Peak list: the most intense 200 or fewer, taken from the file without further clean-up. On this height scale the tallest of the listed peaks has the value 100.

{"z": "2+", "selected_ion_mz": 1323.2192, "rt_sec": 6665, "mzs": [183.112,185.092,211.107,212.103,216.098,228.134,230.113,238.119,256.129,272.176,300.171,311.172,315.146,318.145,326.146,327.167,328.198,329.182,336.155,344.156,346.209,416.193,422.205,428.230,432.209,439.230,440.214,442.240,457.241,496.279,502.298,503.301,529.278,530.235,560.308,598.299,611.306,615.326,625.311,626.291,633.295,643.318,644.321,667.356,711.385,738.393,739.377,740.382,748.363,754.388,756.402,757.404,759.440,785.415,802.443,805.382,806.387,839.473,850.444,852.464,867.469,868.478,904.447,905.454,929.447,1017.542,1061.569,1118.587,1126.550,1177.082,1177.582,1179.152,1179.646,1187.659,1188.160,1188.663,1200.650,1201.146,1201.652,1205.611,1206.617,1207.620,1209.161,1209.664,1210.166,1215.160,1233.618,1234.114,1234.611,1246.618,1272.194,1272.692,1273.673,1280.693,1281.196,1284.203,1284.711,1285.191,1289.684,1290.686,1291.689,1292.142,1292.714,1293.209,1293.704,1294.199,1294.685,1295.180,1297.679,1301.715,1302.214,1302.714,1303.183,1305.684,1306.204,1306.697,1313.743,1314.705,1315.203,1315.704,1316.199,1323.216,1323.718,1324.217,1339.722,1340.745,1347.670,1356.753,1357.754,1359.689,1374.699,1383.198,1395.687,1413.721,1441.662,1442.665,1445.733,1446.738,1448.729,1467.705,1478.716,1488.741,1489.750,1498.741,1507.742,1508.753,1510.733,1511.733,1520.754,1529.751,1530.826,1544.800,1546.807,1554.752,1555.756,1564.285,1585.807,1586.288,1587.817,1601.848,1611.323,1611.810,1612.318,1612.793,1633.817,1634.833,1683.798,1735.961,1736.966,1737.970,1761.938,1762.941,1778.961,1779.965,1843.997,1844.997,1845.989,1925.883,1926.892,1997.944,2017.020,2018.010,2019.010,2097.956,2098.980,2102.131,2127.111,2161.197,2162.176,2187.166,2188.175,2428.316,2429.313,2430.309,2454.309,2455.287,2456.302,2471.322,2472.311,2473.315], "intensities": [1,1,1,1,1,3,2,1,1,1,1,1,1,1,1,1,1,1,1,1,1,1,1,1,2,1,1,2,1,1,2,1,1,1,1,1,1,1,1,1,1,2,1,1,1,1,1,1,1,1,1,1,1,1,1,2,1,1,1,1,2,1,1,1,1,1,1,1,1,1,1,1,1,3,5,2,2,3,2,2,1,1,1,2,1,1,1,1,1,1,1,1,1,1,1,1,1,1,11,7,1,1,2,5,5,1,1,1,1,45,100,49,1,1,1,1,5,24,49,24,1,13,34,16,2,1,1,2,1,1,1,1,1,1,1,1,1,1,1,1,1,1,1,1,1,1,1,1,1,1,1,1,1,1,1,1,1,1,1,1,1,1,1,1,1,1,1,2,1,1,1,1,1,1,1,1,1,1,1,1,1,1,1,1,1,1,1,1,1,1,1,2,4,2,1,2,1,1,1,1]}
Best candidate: VEGRPGASLPPLDLQALEK[+43.0058]ELVDR (outside chance)
Measured neutral mass: 2644.424 Da
Annotated peaks: 211.107 [b2-H2O]; 442.240 [b4]; 502.298 [y4]; 503.301 [y4 iso1]; 667.356 [b7]; 754.388 [b8]; 785.415 [y6-NH3]; 802.443 [y6]; 839.473 [a9]; 850.444 [b9-NH3]; 867.469 [b9]; 868.478 [b9 iso1]; 1061.569 [b11]; 1200.650 [y22-NH3(2+)]; 1201.146 [y22-NH3(2+) iso1]; 1201.652 [y22-NH3(2+) iso2]; 1209.161 [y22(2+)]; 1209.664 [y22(2+) iso1]; 1210.166 [y22(2+) iso2]; 1273.673 [y23(2+)]; 1289.684 [b13]; 1290.686 [b13 iso1]; 1291.689 [b13 iso2]; 1314.705 [precursor-NH3(2+)]; 1315.203 [precursor-NH3(2+) iso1]; 1315.704 [precursor-NH3(2+) iso2]; 1316.199 [precursor-NH3(2+) iso3]; 1323.216 [precursor(2+)]; 1323.718 [precursor(2+) iso1]; 1324.217 [precursor(2+) iso2]; 1339.722 [y11-NH3]; 1356.753 [y11]; 1357.754 [y11 iso1]; 1530.826 [b15]; 1601.848 [b16]; 1761.938 [y15-NH3]; 1762.941 [y15-NH3 iso1]; 1778.961 [y15]; 1779.965 [y15 iso1]; 1843.997 [b18]; 1844.997 [b18 iso1]; 1845.989 [b18 iso2]; 2127.111 [b20-NH3]; 2187.166 [y20-NH3]; 2188.175 [y20-NH3 iso1]; 2454.309 [b23-NH3]; 2471.322 [b23]; 2472.311 [b23 iso1]; 2473.315 [b23 iso2]

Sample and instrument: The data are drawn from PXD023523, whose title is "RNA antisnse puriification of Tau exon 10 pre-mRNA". Sample source (organism): Homo sapiens. Sample conditions: strain: SH-SY5Y; material: cells; genotype: stably expressing Tau minigene; treatment: GAPDH mRNA probe pull-down (control); extract: RNA antisense purification after UV crosslinking. Peptides were generated by digestion with trypsin. Instrument: Q Exactive HF; fragmentation: HCD.